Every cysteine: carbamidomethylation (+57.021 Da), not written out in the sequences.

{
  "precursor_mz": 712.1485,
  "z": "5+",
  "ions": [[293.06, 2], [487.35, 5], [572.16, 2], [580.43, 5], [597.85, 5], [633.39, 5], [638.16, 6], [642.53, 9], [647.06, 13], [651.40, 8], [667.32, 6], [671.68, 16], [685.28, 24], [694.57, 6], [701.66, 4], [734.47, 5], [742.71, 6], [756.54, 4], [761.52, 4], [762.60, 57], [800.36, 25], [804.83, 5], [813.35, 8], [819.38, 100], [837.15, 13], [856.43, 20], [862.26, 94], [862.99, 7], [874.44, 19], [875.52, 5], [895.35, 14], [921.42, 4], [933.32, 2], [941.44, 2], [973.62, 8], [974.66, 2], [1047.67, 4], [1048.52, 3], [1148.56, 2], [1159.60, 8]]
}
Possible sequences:
- VLNDDFGLVEGLMTTIHAYTGDQNTQDAPHRK: 90%
Modifications: none | Chemical formula: C153H238N44O52S | Error: +0.2 ppm | Matched intensity: 75% | Backbone bonds with an ion: 10 of 31 | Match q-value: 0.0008 | Observed mass: 3555.706 Da
Fragment assignments:
m/z 597.85: y10^2+
m/z 651.40: y17^3+
m/z 685.28: y18^3+
m/z 734.47: y13^2+
m/z 761.52: b7
m/z 762.60: y20^3+
m/z 800.36: y21^3+
m/z 813.35: y22-H2O^3+
m/z 819.38: y22^3+
m/z 856.43: b8-H2O or y23-H2O^3+
m/z 862.26: y23^3+
m/z 874.44: b8
m/z 875.52: b8 isotope
m/z 895.35: y24^3+
m/z 973.62: b9
m/z 974.66: b9 isotope
m/z 1159.60: b11

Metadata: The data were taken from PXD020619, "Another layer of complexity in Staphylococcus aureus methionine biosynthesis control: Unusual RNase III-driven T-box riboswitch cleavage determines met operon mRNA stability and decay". Source organism: Staphylococcus aureus subsp. aureus str. Newman. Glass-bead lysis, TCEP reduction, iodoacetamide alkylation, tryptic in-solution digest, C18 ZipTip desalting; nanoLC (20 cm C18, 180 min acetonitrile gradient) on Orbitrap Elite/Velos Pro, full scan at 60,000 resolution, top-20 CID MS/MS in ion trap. Sample conditions: strain: Newman; material: cells; medium: chemically defined medium without methionine; treatment: methionine addition after methionine deprivation; dose: 10 mM methionine. The protein sample was treated with trypsin for digestion. Low-resolution MS/MS; allow 0.5 m/z on fragment masses.